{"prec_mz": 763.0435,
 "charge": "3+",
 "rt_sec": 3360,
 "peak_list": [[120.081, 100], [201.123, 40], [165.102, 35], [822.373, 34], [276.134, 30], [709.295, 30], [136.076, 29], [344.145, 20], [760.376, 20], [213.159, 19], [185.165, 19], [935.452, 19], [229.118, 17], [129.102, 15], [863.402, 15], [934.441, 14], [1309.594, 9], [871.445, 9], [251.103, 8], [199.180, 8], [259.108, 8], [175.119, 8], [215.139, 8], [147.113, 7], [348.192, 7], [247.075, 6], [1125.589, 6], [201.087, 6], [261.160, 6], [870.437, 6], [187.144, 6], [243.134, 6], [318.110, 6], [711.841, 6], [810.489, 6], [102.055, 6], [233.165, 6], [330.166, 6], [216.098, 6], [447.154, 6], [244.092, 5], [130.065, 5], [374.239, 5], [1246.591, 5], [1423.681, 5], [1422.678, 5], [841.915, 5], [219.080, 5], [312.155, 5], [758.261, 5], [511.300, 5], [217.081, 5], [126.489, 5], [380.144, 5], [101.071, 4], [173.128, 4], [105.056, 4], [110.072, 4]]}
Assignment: FQESLFIINNFANSDRPM[Oxidation]K - strong
Modified residues: oxidation on M18
Chemical formula: C102H155N27O31S
Calculated monoisotopic mass: 2286.1103 Da
Precursor mass error: -0.7 ppm
Cleavages seen: 7 of 18
Protein: Dedicator of cytokinesis protein 11 (DOCK11, Q5JSL3)
Precursor neutral mass: 2286.109 Da
Stretches of unproven order: F1-Q2, E3-L5, F6-I7, N9-F11, N13-M18
Peak annotations:
| m/z | ion |
|---|---|
| 120.08 | imm F |
| 276.13 | b2 |
| 129.10 | y1-H2O |
| 863.40 | y7 |
| 934.44 | y8 |
| 1309.59 | y11 |
| 259.11 | b2-NH3 |
| 147.11 | y1 |
| 348.19 | internal SLF |
| 870.44 | y8-CH4SO |
| 711.84 | y12^2 |
| 102.06 | imm E |
| 330.17 | internal ESL |
| 1423.68 | y12+i |
| 1422.68 | y12 |
| 841.92 | y14^2 |
| 312.16 | internal ESL-H2O |
| 101.07 | imm Q |

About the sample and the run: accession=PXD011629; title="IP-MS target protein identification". The sample: material: SDS-PAGE gel band of immunoprecipitate; treatment: immunoprecipitation with monoclonal antibody; extract: antibody pull-down, in-gel digest. Digest: trypsin. Acquired with HCD fragmentation.